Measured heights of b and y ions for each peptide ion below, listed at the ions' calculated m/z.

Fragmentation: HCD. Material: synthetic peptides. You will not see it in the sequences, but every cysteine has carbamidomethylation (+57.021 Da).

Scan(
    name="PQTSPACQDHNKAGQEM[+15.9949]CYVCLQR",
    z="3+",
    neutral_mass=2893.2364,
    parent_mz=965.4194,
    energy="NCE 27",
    mz_array=np.array([175.119, 226.119, 303.178, 327.166, 414.198, 576.292, 675.361, 682.804, 718.323, 810.863, 829.876, 838.424, 875.384, 886.897, 948.902, 955.427, 985.404, 998.455, 1145.490, 1241.030, 1274.533, 1284.546, 1335.070, 1399.099, 1459.613, 1530.650]),
    intensity_array=np.array([119, 820, 89, 358, 283, 209, 104, 119, 119, 89, 75, 89, 164, 119, 75, 447, 89, 164, 134, 954, 104, 403, 999, 89, 164, 149]),
    annotation=["y1", "b2", "y2", "b3", "b4", "y4", "y5", "b12^2+", "b13^2+", "b15^2+", "y13^2+", "y6", "b16^2+", "y14^2+", "b17^2+", "y15^2+", "b9", "y7", "y8", "y20^2+", "y9", "y21^2+", "y22^2+", "y23^2+", "y11", "y12"]
)

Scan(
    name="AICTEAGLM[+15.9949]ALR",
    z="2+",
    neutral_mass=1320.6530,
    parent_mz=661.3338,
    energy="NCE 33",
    mz_array=np.array([175.119, 185.128, 288.203, 359.240, 489.258, 506.276, 619.360, 676.381, 747.418, 876.461, 977.508]),
    intensity_array=np.array([288, 390, 74, 198, 21, 228, 125, 904, 999, 757, 759]),
    annotation=["y1", "b2", "y2", "y3", "y9^2+", "y4", "y5", "y6", "y7", "y8", "y9"]
)

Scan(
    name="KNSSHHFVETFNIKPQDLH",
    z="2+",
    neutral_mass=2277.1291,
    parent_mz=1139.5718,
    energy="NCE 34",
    mz_array=np.array([156.077, 243.145, 269.161, 330.177, 384.188, 417.209, 512.246, 554.268, 584.281, 609.299, 657.815, 691.327, 714.836, 737.394, 771.378, 835.426, 838.395, 850.478, 883.952, 937.464, 964.521, 1005.495, 1018.503, 1062.037, 1066.506, 1075.524, 1111.589, 1167.554, 1212.637, 1314.623, 1341.680, 1428.666, 1440.748, 1541.750]),
    intensity_array=np.array([320, 20, 210, 10, 190, 20, 50, 210, 20, 999, 20, 250, 80, 200, 40, 20, 200, 30, 10, 140, 40, 60, 10, 50, 110, 10, 30, 40, 20, 40, 20, 50, 20, 20]),
    annotation=["y1", "b2", "y2", "b3", "y3", "b4", "y4", "b5", "b10^2+", "y5", "b11^2+", "b6", "b12^2+", "y6", "b13^2+", "b14^2+", "b7", "y7", "b15^2+", "b8", "y8", "b17^2+", "y17^2+", "b18^2+", "b9", "y18^2+", "y9", "b10", "y10", "b11", "y11", "b12", "y12", "b13"]
)

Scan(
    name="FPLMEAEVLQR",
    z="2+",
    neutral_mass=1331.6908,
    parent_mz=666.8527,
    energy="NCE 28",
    mz_array=np.array([175.119, 245.128, 303.178, 358.213, 416.262, 488.250, 489.253, 515.330, 544.792, 593.318, 618.296, 644.373, 689.333, 715.410, 818.375, 844.452, 917.444, 975.493, 1030.528, 1088.577, 1185.630]),
    intensity_array=np.array([70, 400, 60, 250, 110, 30, 120, 120, 30, 999, 100, 180, 40, 380, 40, 559, 30, 639, 10, 460, 50]),
    annotation=["y1", "b2", "y2", "b3", "y3", "y8^2+", "b4", "y4", "y9^2+", "y10^2+", "b5", "y5", "b6", "y6", "b7", "y7", "b8", "y8", "b9", "y9", "y10"]
)

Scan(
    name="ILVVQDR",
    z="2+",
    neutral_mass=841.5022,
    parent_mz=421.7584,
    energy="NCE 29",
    mz_array=np.array([175.119, 227.175, 290.146, 326.244, 418.204, 517.273, 616.341, 729.425]),
    intensity_array=np.array([110, 280, 20, 20, 110, 370, 999, 260]),
    annotation=["y1", "b2", "y2", "b3", "y3", "y4", "y5", "y6"]
)

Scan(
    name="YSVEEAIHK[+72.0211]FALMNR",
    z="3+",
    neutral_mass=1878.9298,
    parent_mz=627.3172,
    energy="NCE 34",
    mz_array=np.array([175.119, 251.103, 420.202, 533.286, 544.787, 604.324, 701.369, 751.392, 815.424, 951.508, 1088.567]),
    intensity_array=np.array([999, 172, 128, 168, 183, 236, 587, 583, 154, 491, 395]),
    annotation=["y1", "b2", "y3", "y4", "y8^2+", "y5", "y11^2+", "y6", "y13^2+", "y7", "y8"]
)

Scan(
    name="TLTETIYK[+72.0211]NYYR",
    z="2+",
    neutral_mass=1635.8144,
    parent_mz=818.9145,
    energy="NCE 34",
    mz_array=np.array([175.119, 215.139, 316.187, 338.182, 501.246, 615.289, 815.405, 978.468, 1091.552, 1192.600, 1321.642, 1422.690]),
    intensity_array=np.array([567, 461, 78, 185, 93, 236, 363, 999, 407, 537, 244, 352]),
    annotation=["y1", "b2", "b3", "y2", "y3", "y4", "y5", "y6", "y7", "y8", "y9", "y10"]
)

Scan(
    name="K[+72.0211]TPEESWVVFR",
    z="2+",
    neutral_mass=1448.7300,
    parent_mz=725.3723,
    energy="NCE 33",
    mz_array=np.array([175.119, 302.171, 322.187, 421.256, 515.248, 526.264, 574.790, 793.436, 922.478, 1051.521, 1148.573, 1249.621]),
    intensity_array=np.array([592, 321, 46, 61, 64, 61, 136, 205, 293, 136, 999, 47]),
    annotation=["y1", "b2", "y2", "y3", "b8^2+", "y8^2+", "y9^2+", "y6", "y7", "y8", "y9", "y10"]
)

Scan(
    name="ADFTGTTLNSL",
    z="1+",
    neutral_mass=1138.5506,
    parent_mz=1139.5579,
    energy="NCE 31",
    mz_array=np.array([333.177, 334.140, 435.187, 446.261, 492.209, 593.257, 694.304, 807.388]),
    intensity_array=np.array([687, 624, 999, 500, 718, 874, 593, 718]),
    annotation=["y3", "b3", "b4", "y4", "b5", "b6", "b7", "b8"]
)